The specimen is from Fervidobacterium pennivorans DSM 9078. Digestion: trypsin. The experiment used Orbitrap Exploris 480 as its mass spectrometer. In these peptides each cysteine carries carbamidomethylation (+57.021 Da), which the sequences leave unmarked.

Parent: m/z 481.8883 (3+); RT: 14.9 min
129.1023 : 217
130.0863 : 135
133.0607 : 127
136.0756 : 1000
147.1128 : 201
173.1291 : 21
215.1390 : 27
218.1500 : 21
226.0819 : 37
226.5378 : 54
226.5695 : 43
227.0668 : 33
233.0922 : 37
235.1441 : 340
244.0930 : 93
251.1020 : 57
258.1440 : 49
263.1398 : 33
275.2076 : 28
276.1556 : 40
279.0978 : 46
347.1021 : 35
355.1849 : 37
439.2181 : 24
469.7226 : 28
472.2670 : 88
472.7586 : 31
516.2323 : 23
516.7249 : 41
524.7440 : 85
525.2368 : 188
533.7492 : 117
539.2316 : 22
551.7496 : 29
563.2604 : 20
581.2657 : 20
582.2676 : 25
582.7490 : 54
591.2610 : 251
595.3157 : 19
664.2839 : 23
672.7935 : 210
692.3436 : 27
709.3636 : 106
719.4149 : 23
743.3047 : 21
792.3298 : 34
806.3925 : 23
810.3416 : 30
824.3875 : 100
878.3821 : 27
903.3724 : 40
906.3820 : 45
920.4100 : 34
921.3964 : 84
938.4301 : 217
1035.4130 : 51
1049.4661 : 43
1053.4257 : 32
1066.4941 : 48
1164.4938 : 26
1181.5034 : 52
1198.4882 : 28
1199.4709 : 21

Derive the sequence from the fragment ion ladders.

The precursor at m/z 481.8883 with charge 3+ has a neutral mass of 1442.643 Da.

y ladder, starting at 19.018 for water plus a proton, read from the C-terminus:
y1 147.1128: +128.0950 = K
y2 276.1556: +129.0428 = E
y3 439.2181: +163.0625 = Y
y4 595.3157: +156.0976 = R
y5 709.3636: +114.0479 = N
y6 824.3875: +115.0239 = D
y7 938.4301: +114.0426 = N
y8 1066.4941: +128.0640 = Q
y9 1181.5034: +115.0093 = D
How far from the last y ion to MH+? 262.15 = a gap, perhaps V + Y

Reading, N- to C-terminus: <gap 262.15>DQNDNRYEK (unresolved stretches are given as masses).

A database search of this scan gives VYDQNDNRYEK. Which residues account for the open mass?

The gap of 262.15 is VY, calculated 262.132.
The whole peptide comes to 1442.643 Da, against 1442.643 measured.

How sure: 0.99
Peaks accounted for: {"y(1)-H2O": 129.1023, "y(1)-NH3": 130.0863, "Imm-Y": 136.0756, "y(1)": 147.1128, "a(2)": 235.1441, "int(DQ)": 244.0930, "int(YD-CO)": 251.1020, "y(2)-H2O": 258.1440, "b(2)": 263.1398, "y(2)": 276.1556, "int(YD)": 279.0978, "y(5)++": 355.1849, "y(3)": 439.2181, "y(7)++": 469.7226, "y(8)-H2O++": 524.7440, "y(8)-NH3++": 525.2368, "y(8)++": 533.7492, "int(NRYE)": 563.2604, "y(9)-NH3++": 582.7490, "y(9)++": 591.2610, "y(4)": 595.3157, "y(10)-NH3++": 664.2839, "y(10)++": 672.7935, "y(5)-NH3": 692.3436, "y(5)": 709.3636, "y(6)": 824.3875, "y(7)-H2O": 920.4100, "y(7)-NH3": 921.3964, "y(7)": 938.4301, "y(8)-NH3": 1049.4661, "y(8)": 1066.4941, "y(9)-NH3": 1164.4938, "y(9)": 1181.5034}